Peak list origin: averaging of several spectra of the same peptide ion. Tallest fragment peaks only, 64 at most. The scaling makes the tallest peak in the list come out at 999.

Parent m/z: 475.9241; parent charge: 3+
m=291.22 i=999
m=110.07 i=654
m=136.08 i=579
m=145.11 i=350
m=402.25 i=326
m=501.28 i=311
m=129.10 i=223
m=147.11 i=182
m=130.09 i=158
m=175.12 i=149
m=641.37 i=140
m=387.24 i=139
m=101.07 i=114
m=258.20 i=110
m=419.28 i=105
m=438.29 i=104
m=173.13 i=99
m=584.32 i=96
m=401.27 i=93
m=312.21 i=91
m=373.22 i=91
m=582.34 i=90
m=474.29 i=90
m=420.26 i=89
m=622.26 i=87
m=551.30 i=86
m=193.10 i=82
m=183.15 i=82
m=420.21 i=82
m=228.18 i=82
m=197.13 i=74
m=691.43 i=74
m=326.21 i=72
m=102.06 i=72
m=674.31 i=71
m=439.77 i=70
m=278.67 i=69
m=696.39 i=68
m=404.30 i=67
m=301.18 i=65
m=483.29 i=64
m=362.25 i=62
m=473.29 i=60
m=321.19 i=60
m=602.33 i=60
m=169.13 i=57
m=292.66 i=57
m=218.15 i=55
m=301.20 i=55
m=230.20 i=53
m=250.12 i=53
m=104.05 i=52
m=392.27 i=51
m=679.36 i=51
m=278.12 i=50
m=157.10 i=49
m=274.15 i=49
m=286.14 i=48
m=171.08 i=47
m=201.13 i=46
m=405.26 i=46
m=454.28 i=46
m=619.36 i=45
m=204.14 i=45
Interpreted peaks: 291.22 y1 | 419.28 y2 | 582.34 y3 | 696.39 y4 | 258.20 b1 | 387.24 b2 | 501.28 b3 | 602.33 b4 | 401.27 y2-H2O | 402.25 y2-NH3 | 679.36 y4-NH3 | 584.32 b4-H2O | 230.20 a1 | 473.29 a3 | 101.07 immonium Q | 102.06 immonium E | 136.08 immonium Y | 145.11 intact tag
Candidate sequences: {"(itraq4)-LENTQNYQK(itraq4)": "firm, 99%"}
Calculated monoisotopic mass: 1424.7503 Da
Intensity explained: 47%
Backbone bonds with an ion: 8 of 8
Stretches of unproven order: none

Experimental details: The biological material was derived from Plasmodium falciparum. The technique used to fragment the peptides was HCD.